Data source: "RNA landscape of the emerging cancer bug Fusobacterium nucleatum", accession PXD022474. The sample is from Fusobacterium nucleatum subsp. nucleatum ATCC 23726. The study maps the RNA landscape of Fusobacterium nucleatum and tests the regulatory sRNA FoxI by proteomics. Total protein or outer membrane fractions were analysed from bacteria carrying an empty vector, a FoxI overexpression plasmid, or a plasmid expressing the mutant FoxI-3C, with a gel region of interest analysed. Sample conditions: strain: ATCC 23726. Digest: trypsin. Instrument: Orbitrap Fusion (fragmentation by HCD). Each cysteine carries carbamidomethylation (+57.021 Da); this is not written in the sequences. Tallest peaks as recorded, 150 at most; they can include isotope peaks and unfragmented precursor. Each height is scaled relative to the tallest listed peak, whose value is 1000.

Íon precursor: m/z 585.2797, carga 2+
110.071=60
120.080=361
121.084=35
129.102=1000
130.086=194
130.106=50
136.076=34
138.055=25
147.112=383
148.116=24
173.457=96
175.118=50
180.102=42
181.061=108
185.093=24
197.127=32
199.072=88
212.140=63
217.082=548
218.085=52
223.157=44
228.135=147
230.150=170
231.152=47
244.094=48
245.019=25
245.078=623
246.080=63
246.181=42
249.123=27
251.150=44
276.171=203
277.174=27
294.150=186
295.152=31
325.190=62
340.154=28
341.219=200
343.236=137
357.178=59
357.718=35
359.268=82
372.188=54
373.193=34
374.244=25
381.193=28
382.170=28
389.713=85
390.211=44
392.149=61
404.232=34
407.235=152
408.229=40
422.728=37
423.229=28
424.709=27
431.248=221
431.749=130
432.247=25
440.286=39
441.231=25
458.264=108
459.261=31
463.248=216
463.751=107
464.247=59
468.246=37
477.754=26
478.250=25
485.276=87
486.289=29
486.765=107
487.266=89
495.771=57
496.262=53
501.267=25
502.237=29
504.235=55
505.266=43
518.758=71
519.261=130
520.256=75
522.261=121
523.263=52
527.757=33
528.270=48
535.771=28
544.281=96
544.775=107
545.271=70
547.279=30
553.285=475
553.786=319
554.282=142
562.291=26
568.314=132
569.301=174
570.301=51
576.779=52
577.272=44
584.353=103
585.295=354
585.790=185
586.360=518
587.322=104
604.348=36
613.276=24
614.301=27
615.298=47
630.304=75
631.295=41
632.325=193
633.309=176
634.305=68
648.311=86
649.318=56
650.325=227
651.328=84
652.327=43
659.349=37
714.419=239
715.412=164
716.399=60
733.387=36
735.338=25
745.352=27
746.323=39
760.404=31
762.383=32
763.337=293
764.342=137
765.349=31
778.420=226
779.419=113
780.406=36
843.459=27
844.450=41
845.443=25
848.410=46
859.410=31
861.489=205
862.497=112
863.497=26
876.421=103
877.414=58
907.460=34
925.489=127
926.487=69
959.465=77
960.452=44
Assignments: {"147.112": "y1 +K", "294.150": "y2 +M[+15.9949]", "407.235": "y3 +L", "522.261": "y4 +D", "650.325": "y5 +Q", "778.420": "y6 +K", "389.713": "y6^2", "925.489": "y7 +F", "463.248": "y7^2", "245.078": "b2 +DE", "392.149": "b3 +F", "648.311": "b5 +KQ", "763.337": "b6 +D", "382.170": "b6^2", "876.421": "b7 +L", "129.102": "y1-H2O", "130.086": "y1-NH3", "230.150": "y2-CH4SO", "343.236": "y3-CH4SO", "458.264": "y4-CH4SO", "714.419": "y6-CH4SO", "760.404": "y6-H2O", "381.193": "y6-NH3^2", "861.489": "y7-CH4SO", "431.248": "y7-CH4SO^2", "518.758": "y8-H2O^2", "519.261": "y8-NH3^2", "502.237": "b4-H2O", "630.304": "b5-H2O", "217.082": "a2", "735.338": "a6", "553.285": "parent-CH4SO^2", "576.779": "parent-NH3^2", "357.178": "internal-QDL", "372.188": "internal-KQD", "404.232": "internal-FKQ", "485.276": "internal-KQDL", "120.080": "immonium F", "121.084": "immonium F M+1", "130.106": "y1-H2O M+1", "148.116": "y1 M+1", "218.085": "a2 M+1", "231.152": "y2-CH4SO M+1", "246.080": "b2 M+1", "295.152": "y2 M+1", "390.211": "y6^2 M+1", "431.749": "y7-CH4SO^2 M+1", "432.247": "y7-CH4SO^2 M+2", "463.751": "y7^2 M+1", "523.263": "y4 M+1", "553.786": "parent-CH4SO^2 M+1", "649.318": "b5 M+1", "651.328": "y5 M+1", "652.327": "y5 M+2", "764.342": "b6 M+1", "765.349": "b6 M+2", "779.419": "y6 M+1", "862.497": "y7-CH4SO M+1", "863.497": "y7-CH4SO M+2", "926.487": "y7 M+1"}
Candidates, best first:
- DEFKQDLM[+15.9949]K (prob. 0.99)
Elemental formula: C50H80N12O18S | Precursor error: +1.2 ppm | Share of listed intensity explained: 59% | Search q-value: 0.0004 | Organism: Fusobacterium nucleatum